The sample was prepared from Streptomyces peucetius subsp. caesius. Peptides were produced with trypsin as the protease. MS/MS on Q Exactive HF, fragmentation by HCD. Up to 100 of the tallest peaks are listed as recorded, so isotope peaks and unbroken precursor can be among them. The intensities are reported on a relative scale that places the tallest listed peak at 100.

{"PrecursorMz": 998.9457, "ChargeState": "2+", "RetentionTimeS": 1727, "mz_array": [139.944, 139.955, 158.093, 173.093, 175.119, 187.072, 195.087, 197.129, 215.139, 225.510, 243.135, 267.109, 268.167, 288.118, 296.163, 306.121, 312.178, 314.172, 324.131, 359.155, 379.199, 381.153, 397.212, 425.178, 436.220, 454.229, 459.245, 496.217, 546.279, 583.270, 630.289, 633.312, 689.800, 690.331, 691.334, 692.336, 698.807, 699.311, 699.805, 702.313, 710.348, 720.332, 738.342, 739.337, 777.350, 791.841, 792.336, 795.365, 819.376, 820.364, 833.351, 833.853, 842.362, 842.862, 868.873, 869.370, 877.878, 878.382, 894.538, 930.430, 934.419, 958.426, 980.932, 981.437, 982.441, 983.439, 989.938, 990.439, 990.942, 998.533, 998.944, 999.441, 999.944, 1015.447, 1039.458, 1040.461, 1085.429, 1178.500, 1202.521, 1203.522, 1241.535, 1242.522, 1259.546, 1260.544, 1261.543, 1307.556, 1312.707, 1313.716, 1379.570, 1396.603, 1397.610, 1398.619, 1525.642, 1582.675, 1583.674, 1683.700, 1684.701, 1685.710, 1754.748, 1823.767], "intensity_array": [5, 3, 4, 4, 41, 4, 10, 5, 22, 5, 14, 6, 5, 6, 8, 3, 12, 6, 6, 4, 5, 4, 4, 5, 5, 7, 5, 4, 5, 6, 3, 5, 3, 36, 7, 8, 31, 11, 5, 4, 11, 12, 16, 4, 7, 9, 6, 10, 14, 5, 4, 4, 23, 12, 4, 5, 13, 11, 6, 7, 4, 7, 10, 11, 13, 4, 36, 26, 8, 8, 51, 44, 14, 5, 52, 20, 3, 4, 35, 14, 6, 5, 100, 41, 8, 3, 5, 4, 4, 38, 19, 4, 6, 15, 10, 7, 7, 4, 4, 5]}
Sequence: ELATGEHGYGYEGSSFHR (almost certain)
Chemical formula: C87H121N25O30
Error: +2.9 ppm
Explained intensity: 90%
Observed mass: 1995.877 Da
Stretches of unproven order: none
Peaks accounted for: y1-NH3 (158.093), AT internal (173.093), y1 (175.119), GE internal (187.072), HG internal (195.087), a2 (215.139), b2 (243.135), EH internal (267.109), TGE internal (288.118), b3-H2O (296.163), GEH-H2O internal (306.121), y2 (312.178), b3 (314.172), GEH internal (324.131), ATGE internal (359.155), GEHG internal (381.153), b4-H2O (397.212), TGEH internal (425.178), b5-H2O (454.229), y3 (459.245), y4 (546.279), b6-H2O (583.270), y5 (633.312), y12-H2O++ (689.800), y6 (690.331), y6 M+1 (691.334), y12++ (698.807), y12++ M+1 (699.311), a7 (710.348), b7-H2O (720.332), b7 (738.342), b8-H2O (777.350), y14++ (791.841), y14++ M+1 (792.336), b8 (795.365), y7 (819.376), y15-H2O++ (833.351), y15-H2O++ M+1 (833.853), y15++ (842.362), y15++ M+1 (842.862), y16-H2O++ (868.873), y16-NH3++ (869.370), y16++ (877.878), y16++ M+1 (878.382), a9 (930.430), y17++ (934.419), b9 (958.426), y8 (982.441), y8 M+1 (983.439), precursor-H2O++ (989.938), precursor-H2O++ M+1 (990.439), precursor-H2O++ M+2 (990.942), precursor++ (998.944), precursor++ M+1 (999.441), precursor++ M+2 (999.944), b10 (1015.447), y9 (1039.458), y9 M+1 (1040.461), b11 (1178.500), y10 (1202.521), y10 M+1 (1203.522), y11-H2O (1241.535), y11-NH3 (1242.522), y11 (1259.546), y11 M+1 (1260.544), y11 M+2 (1261.543), b12 (1307.556), y12-NH3 (1379.570), y12 (1396.603), y12 M+1 (1397.610), y12 M+2 (1398.619), y13 (1525.642), y14 (1582.675), y14 M+1 (1583.674), y15 (1683.700), y15 M+1 (1684.701), y15 M+2 (1685.710), y16 (1754.748)